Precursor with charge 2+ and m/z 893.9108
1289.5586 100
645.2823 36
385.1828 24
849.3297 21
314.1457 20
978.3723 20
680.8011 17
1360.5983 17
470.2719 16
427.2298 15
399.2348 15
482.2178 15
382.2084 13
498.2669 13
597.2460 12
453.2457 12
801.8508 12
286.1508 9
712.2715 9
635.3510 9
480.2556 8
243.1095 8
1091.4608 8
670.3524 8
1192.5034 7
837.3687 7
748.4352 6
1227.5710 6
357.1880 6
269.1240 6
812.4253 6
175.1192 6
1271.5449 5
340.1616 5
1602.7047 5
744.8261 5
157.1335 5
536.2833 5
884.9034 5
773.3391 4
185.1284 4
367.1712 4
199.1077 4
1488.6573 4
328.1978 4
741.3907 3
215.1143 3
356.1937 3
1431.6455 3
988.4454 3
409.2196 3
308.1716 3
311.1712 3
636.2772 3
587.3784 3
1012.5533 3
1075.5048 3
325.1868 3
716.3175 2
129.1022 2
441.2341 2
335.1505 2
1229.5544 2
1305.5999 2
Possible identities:
1. LAGGGAAPTIEHDDFC[+57.0215]R, almost certain, 99%
Mods: carbamidomethylation on C16
Calculated monoisotopic mass: 1785.8104 Da
Precursor mass error: -1.9 ppm
Matched intensity: 72%
Cleavages seen: 16 of 16
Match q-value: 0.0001
From protein: Rhodanese-like domain-containing protein (EHO51_14260, A0A3G8M7Q5)
Observed mass: 1785.807 Da
Order not fixed by the main ion series: none
Labelled peaks: 157.1335 -> a2 | 175.1192 -> y1 | 185.1284 -> b2 | 199.1077 -> PT internal | 243.1095 -> AGGG internal | 328.1978 -> a5 | 335.1505 -> y2 | 356.1937 -> b5 | 399.2348 -> a6 | 409.2196 -> b6-18 | 427.2298 -> b6 | 441.2341 -> PTIE internal | 470.2719 -> a7 | 480.2556 -> b7-18 | 482.2178 -> y3 | 498.2669 -> b7 | 597.2460 -> y4 | 636.2772 -> y10-18^2+ | 645.2823 -> y10^2+ | 680.8011 -> y11^2+ | 712.2715 -> y5 | 716.3175 -> y12^2+ | 744.8261 -> y13^2+ | 773.3391 -> y14^2+ | 801.8508 -> y15^2+ | 837.3687 -> y16^2+ | 849.3297 -> y6 | 884.9034 -> precursor-18^2+ | 978.3723 -> y7 | 1091.4608 -> y8 | 1192.5034 -> y9 | 1271.5449 -> y10-18 | 1289.5586 -> y10 | 1305.5999 -> b14 | 1360.5983 -> y11 | 1431.6455 -> y12 | 1488.6573 -> y13 | 1602.7047 -> y15

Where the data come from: organism=Methylocystis hydrogenophila. Experimental condition: strain: SC2; material: cells. The proteins underwent trypsin digestion. The instrument was Q Exactive.